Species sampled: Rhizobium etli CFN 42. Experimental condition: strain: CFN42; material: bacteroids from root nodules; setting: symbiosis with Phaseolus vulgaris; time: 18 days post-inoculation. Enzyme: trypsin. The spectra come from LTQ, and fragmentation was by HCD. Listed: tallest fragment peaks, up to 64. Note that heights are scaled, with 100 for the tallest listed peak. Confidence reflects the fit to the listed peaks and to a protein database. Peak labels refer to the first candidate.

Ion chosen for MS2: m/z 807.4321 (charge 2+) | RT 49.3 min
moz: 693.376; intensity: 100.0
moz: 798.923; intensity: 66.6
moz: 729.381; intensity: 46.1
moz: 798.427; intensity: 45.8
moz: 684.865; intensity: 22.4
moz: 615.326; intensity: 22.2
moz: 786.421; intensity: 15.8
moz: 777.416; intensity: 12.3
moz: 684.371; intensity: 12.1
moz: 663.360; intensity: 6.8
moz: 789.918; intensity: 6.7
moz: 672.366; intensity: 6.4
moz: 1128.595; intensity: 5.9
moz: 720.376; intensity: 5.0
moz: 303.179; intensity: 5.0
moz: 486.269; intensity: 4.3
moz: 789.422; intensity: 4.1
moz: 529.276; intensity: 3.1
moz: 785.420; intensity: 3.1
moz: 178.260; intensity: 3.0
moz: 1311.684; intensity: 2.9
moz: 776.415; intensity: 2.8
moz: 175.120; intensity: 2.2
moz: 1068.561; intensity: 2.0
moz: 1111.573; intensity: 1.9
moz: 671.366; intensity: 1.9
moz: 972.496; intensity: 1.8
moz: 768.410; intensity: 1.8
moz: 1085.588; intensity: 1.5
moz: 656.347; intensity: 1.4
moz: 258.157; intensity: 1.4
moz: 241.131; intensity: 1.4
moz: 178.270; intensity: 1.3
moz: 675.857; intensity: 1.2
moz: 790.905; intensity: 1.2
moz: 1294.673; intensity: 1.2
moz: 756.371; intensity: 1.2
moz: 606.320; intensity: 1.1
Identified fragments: y1 +R (175.120), y3 +GA (303.179), y5 +PE (529.276), y10 (1128.595), y12²⁺ +TR (693.376), b4 (486.269), b9 (1085.588), b11 +PE (1311.684), b11²⁺ (656.347), b13²⁺ +GA (720.376), y10-NH3 (1111.573), y12-H2O²⁺ (684.371), b9-NH3 (1068.561), b12-H2O²⁺ (675.857), p-H2O²⁺ (798.427), p-NH3²⁺ (798.923), TR internal (258.157)
Top hit: LDTRPQFARPEGAR (0.90)
PTMs: none
Formula: C69H112N24O21
Monoisotopic mass: 1612.8434 Da
Bonds covered: 5 of 13
Protein match: Outer membrane protein, OmpA family (RHE_CH02417, Q2K7J1)
Residues: 441-454
Protein's organism: Rhizobium etli
Neutral mass: 1612.850 Da
Order not fixed by the main ion series: L1-D2, T3-R4, P5-R9, P10-E11, G12-A13